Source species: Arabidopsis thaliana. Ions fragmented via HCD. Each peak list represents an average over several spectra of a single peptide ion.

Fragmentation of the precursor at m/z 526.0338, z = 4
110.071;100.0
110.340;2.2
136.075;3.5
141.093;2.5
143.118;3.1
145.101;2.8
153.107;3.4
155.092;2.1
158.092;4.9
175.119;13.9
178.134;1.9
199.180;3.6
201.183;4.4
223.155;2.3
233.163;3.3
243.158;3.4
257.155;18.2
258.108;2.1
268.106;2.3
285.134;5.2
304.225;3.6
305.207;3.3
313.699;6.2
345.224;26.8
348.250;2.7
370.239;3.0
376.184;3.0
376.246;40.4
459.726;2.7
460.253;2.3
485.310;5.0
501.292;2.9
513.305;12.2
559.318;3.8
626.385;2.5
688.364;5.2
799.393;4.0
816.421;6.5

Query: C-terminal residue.
The residue is arginine (R).

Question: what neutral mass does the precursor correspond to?
(m/z − 1.00728) × 4 = 2100.106 Da.

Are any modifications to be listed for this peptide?
Yes, it has an iTRAQ 8-plex tag on the N-terminus.

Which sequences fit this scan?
{"[+304.2054]-AHLLFDFHQEVDGLR": 0.99}

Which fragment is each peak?
110.071 [H immonium]; 158.092 [y1-NH3]; 175.119 [y1]; 257.155 [b2^2]; 258.108 [internal-QE]; 285.134 [internal-FH]; 305.207 [whole tag]; 313.699 [b3^2]; 345.224 [y3]; 348.250 [a1]; 370.239 [b4^2]; 376.184 [internal-LFD]; 376.246 [b1]; 460.253 [y4]; 485.310 [a2]; 501.292 [b6^2]; 513.305 [b2]; 559.318 [y5]; 626.385 [b3]; 688.364 [y6]; 799.393 [y7-NH3]; 816.421 [y7]

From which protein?
Adenylosuccinate synthetase, chloroplastic (PURA, Q96529), residues 169 to 183.

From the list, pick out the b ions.
b1, b2, b3, b4 and b6.

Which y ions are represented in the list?
y1, y3, y4, y5, y6 and y7.

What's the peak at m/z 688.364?
The peak at m/z 688.364 belongs to y6, i.e. the last 6 residues (EVDGLR), charge 1+.